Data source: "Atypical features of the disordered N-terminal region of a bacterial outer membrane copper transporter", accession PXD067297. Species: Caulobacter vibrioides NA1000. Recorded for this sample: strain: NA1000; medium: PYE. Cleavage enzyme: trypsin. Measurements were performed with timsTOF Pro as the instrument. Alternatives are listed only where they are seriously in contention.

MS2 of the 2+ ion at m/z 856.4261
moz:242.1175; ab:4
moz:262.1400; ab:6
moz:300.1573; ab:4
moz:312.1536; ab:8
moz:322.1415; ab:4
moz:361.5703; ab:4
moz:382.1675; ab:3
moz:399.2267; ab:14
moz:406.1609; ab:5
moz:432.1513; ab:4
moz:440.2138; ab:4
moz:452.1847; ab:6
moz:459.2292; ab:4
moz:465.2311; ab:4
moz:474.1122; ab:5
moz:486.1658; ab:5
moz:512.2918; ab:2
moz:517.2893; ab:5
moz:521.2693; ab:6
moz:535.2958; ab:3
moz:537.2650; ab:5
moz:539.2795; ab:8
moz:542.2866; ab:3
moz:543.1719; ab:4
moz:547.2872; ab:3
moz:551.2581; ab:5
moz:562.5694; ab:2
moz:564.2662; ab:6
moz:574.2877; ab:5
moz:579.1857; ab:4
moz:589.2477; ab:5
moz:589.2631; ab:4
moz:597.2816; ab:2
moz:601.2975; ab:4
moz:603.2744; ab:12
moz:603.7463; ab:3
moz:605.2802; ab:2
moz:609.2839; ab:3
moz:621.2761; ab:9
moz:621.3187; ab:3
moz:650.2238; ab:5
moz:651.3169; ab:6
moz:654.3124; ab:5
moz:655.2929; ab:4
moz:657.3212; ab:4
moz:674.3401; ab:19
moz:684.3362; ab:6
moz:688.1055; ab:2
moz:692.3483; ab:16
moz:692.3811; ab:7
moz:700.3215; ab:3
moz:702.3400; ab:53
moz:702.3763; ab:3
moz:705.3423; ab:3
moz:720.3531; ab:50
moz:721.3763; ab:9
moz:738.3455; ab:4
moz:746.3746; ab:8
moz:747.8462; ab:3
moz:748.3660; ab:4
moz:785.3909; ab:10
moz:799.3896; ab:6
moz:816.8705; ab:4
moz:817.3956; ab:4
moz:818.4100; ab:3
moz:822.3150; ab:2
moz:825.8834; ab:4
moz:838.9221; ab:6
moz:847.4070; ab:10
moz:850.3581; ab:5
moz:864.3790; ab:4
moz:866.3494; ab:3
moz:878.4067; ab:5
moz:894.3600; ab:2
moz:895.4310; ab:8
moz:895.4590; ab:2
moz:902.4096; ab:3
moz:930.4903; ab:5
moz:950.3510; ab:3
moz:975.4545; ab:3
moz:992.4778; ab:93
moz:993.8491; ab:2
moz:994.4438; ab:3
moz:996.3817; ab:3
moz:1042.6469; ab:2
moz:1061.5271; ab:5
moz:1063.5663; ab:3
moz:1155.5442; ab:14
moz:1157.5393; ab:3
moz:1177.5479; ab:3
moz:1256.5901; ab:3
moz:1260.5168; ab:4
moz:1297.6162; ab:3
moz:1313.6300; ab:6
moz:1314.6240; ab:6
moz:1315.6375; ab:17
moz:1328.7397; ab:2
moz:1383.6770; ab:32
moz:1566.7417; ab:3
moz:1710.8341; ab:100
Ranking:
1) VGLEGTYPPFNFQDK (confidence 0.90)
PTMs: none | Precursor error: +7.2 ppm | Matched intensity: 39% | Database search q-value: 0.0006 | Source protein: Cystine-binding protein (CCNA_01508, A0A0H3C890) | Observed mass: 1710.838 Da | Residues whose order the peaks leave open: V1-E4, P9-F10, F12-Q13, D14-K15
Peak identities:
mz,ion
262.1400,y2
537.2650,y4
651.3169,y5
895.4310,y7
992.4778,y8
1155.5442,y9
1256.5901,y10
1313.6300,y11
657.3212,y11++
399.2267,b4
720.3531,b7
817.3956,b8
1061.5271,b10
878.4067,y7-NH3
975.4545,y8-NH3
539.2795,b6-H2O
702.3400,b7-H2O
799.3896,b8-H2O
847.4070,precursor-H2O++
300.1573,int(GLE)
322.1415,int(GTY)
1314.6240,y11 isotope